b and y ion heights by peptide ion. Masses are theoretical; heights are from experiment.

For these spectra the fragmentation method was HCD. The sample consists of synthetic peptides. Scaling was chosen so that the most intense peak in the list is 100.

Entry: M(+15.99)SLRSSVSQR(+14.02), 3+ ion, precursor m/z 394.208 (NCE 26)
-----
189.135[13] (y(1))
202.616[7] (y(3) 2+)
235.075[3] (b(2))
252.150[2] (y(4) 2+)
317.193[13] (y(2))
339.666[3] (b(6) 2+)
389.200[5] (b(7) 2+)
404.225[100] (y(3))
417.233[11] (y(7) 2+)
473.775[32] (y(8) 2+)
503.294[12] (y(4))
517.291[54] (y(9) 2+)
590.326[3] (y(5))
677.358[5] (y(6))
678.324[9] (b(6))
777.392[2] (b(7))
-----

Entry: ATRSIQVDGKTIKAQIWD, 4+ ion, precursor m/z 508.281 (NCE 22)
-----
134.045[85] (y(1))
265.158[3] (b(5) 2+)
320.124[24] (y(2))
329.193[26] (b(3))
378.722[9] (b(7) 2+)
436.235[9] (b(8) 2+)
501.272[3] (y(13) 3+)
528.793[3] (b(10) 2+)
529.309[15] (b(5))
533.306[9] (b(15) 3+)
571.000[100] (b(16) 3+)
579.317[3] (b(11) 2+)
580.327[9] (y(10) 2+)
620.011[6] (y(16) 3+)
633.027[76] (b(17) 3+)
635.859[18] (b(12) 2+)
637.841[24] (y(11) 2+)
653.693[6] (y(17) 3+)
657.368[18] (b(6))
687.375[38] (y(12) 2+)
751.404[9] (y(13) 2+)
756.436[6] (b(7))
871.463[3] (b(8))
-----

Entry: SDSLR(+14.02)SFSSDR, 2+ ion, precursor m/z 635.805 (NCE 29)
-----
175.119[29] (y(1))
203.066[2] (b(2))
290.098[4] (b(3))
464.210[3] (y(4))
491.259[2] (y(8) 2+)
534.775[100] (y(9) 2+)
573.299[1] (b(5))
592.289[1] (y(10) 2+)
611.278[5] (y(5))
698.310[11] (y(6))
807.400[1] (b(7))
894.432[5] (b(8))
981.464[2] (b(9))
1096.491[30] (b(10))
-----

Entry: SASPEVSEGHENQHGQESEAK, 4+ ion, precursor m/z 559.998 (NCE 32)
-----
147.113[29] (y(1))
159.076[96] (b(2))
218.150[69] (y(2))
246.108[23] (b(3))
347.193[7] (y(3))
434.225[12] (y(4))
443.207[9] (y(8) 2+)
484.215[10] (y(13) 3+)
516.222[26] (b(15) 3+)
555.739[8] (b(11) 2+)
556.240[27] (y(15) 3+)
563.267[18] (y(5))
564.257[12] (y(10) 2+)
589.263[42] (y(16) 3+)
628.779[8] (y(11) 2+)
632.277[16] (y(17) 3+)
664.628[100] (y(18) 3+)
693.638[18] (y(19) 3+)
697.308[15] (y(12) 2+)
725.819[42] (y(13) 2+)
748.347[26] (y(7))
790.340[19] (y(14) 2+)
833.856[81] (y(15) 2+)
883.390[45] (y(16) 2+)
885.406[12] (y(8))
947.912[22] (y(17) 2+)
-----

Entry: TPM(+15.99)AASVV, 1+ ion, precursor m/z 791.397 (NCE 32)
-----
199.108[18] (b(2))
217.155[3] (y(2))
346.143[27] (b(3))
375.224[2] (y(4))
417.180[100] (b(4))
446.261[2] (y(5))
488.217[90] (b(5))
575.249[43] (b(6))
593.296[3] (y(6))
674.318[11] (b(7))
690.349[15] (y(7))
-----

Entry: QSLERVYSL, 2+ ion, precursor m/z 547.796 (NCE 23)
-----
132.102[31] (y(1))
216.098[17] (b(2))
219.134[100] (y(2))
329.182[6] (b(3))
357.201[3] (b(6) 2+)
382.197[19] (y(3))
438.732[11] (b(7) 2+)
458.225[3] (b(4))
482.248[25] (b(8) 2+)
637.367[22] (y(5))
713.394[17] (b(6))
766.409[25] (y(6))
876.457[36] (b(7))
879.493[42] (y(7))
963.489[8] (b(8))
966.525[19] (y(8))
-----

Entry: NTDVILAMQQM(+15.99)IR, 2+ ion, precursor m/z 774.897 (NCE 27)
-----
175.119[24] (y(1))
216.098[47] (b(2))
288.203[6] (y(2))
331.125[47] (b(3))
430.193[67] (b(4))
435.238[6] (y(3))
543.277[31] (b(5))
563.297[18] (y(4))
656.361[6] (b(6))
691.356[31] (y(5))
727.398[4] (b(7))
822.396[59] (y(6))
893.433[88] (y(7))
1006.517[100] (y(8))
1119.601[59] (y(9))
1218.670[8] (y(10))
1333.697[16] (y(11))
-----

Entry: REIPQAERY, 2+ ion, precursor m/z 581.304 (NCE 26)
-----
182.081[11] (y(1))
286.151[7] (b(2))
338.182[34] (y(2))
399.235[31] (b(3))
490.767[100] (b(8) 2+)
624.346[20] (b(5))
695.383[33] (b(6))
763.373[38] (y(6))
824.426[74] (b(7))
876.457[37] (y(7))
1005.500[40] (y(8))
-----

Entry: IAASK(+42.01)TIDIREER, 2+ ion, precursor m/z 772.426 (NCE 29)
-----
175.119[37] (y(1))
185.128[18] (b(2))
304.162[62] (y(2))
433.204[8] (y(3))
513.303[6] (b(5))
680.365[32] (y(11) 2+)
685.370[19] (b(12) 2+)
702.389[100] (y(5))
715.884[21] (y(12) 2+)
817.416[5] (y(6))
842.462[44] (b(8))
1031.548[8] (y(8))
1111.647[6] (b(10))
1240.690[54] (b(11))
1369.732[27] (b(12))
-----

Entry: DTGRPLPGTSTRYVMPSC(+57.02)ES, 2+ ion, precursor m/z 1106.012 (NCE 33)
-----
217.082[4] (b(2))
395.123[4] (y(3))
430.204[22] (b(4))
579.208[25] (y(5))
620.326[5] (b(12) 2+)
640.341[7] (b(6))
710.248[9] (y(6))
751.392[3] (b(14) 2+)
786.345[2] (y(14) 2+)
816.912[6] (b(15) 2+)
969.464[2] (y(17) 2+)
982.495[3] (b(10))
997.975[6] (y(18) 2+)
1048.499[100] (y(19) 2+)
1053.491[14] (b(19) 2+)
-----

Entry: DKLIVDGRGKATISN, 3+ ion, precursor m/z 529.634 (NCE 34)
-----
133.061[100] (y(1))
220.093[87] (y(2))
244.129[77] (b(2))
333.177[5] (y(3))
357.213[58] (b(3))
434.225[3] (y(4))
452.254[70] (y(9) 2+)
470.297[22] (b(4))
477.772[5] (b(9) 2+)
505.262[3] (y(5))
509.767[6] (y(10) 2+)
559.302[35] (y(11) 2+)
569.366[5] (b(5))
577.338[3] (b(11) 2+)
615.844[58] (y(12) 2+)
627.862[5] (b(12) 2+)
672.386[60] (y(13) 2+)
684.404[17] (b(13) 2+)
727.920[3] (b(14) 2+)
741.414[1] (b(7))
903.501[3] (y(9))
1018.528[5] (y(10))
1117.596[6] (y(11))
-----

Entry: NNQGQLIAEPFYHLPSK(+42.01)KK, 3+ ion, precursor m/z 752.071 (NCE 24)
-----
147.113[8] (y(1))
229.093[36] (b(2))
357.152[28] (b(3))
414.173[7] (b(4))
629.398[21] (y(5))
643.866[41] (y(10) 2+)
655.316[7] (b(6))
708.388[17] (y(11) 2+)
742.482[6] (y(6))
743.906[100] (y(12) 2+)
800.448[51] (y(13) 2+)
856.990[50] (y(14) 2+)
879.541[6] (y(7))
921.020[7] (y(15) 2+)
949.530[89] (y(16) 2+)
1013.560[31] (y(17) 2+)
1286.726[13] (y(10))
-----

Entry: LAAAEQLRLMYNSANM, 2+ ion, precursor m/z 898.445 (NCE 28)
-----
150.058[6] (y(1))
185.128[35] (b(2))
256.166[33] (b(3))
264.101[80] (y(2))
327.203[12] (b(4))
335.138[9] (y(3))
422.170[12] (y(4))
456.245[10] (b(5))
483.790[8] (b(9) 2+)
536.213[12] (y(5))
549.310[4] (b(10) 2+)
584.304[12] (b(6))
630.842[14] (b(11) 2+)
687.864[22] (b(12) 2+)
697.388[7] (b(7))
699.277[17] (y(6))
731.380[36] (b(13) 2+)
766.898[5] (b(14) 2+)
823.920[8] (b(15) 2+)
830.317[4] (y(7))
853.489[34] (b(8))
966.573[38] (b(9))
1097.614[100] (b(10))
1099.502[19] (y(9))
1212.586[13] (y(10))
1260.677[59] (b(11))
1340.645[11] (y(11))
1374.720[40] (b(12))
1461.752[19] (b(13))
1469.688[13] (y(12))
1532.789[45] (b(14))
1540.725[5] (y(13))
1611.762[5] (y(14))
-----